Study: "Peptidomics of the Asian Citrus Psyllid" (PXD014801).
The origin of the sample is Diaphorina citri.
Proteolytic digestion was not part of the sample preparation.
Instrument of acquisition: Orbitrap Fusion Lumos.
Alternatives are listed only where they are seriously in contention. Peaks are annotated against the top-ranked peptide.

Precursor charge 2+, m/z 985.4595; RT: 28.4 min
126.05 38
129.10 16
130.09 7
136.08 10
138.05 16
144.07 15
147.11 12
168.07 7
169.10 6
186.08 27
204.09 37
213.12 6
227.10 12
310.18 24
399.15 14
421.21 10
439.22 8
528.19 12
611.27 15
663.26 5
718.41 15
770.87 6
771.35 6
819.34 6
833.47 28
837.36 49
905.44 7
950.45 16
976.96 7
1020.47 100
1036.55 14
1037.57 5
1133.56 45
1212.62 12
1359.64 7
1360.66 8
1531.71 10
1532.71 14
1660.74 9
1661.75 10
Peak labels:
147.11  y1 +K
310.18  y2 +Y
439.22  y3 +E
611.27  y5 +GD
837.36  y7 +PE
950.45  y8 +I
770.87  y13²⁺
905.44  b9
1020.47  b10 +D
1133.56  b11 +I
1359.64  b13 +PE
1531.71  b15 +GD
1660.74  b16 +E
129.10  y1-H2O
130.09  y1-NH3
421.21  y3-H2O
819.34  y7-H2O
227.10  int PE
399.15  int PEGD
528.19  int PEGDE
136.08  Y immonium
1532.71  b15 13C
1661.75  b16 13C
Top candidate: SGAVDRGYVDIPEGDEYK
Est. probability: 90%
Molecular formula: C85H128N22O32; Monoisotopic mass: 1968.9065 Da; Explained intensity: 62%; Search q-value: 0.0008; Measured neutral mass: 1968.904 Da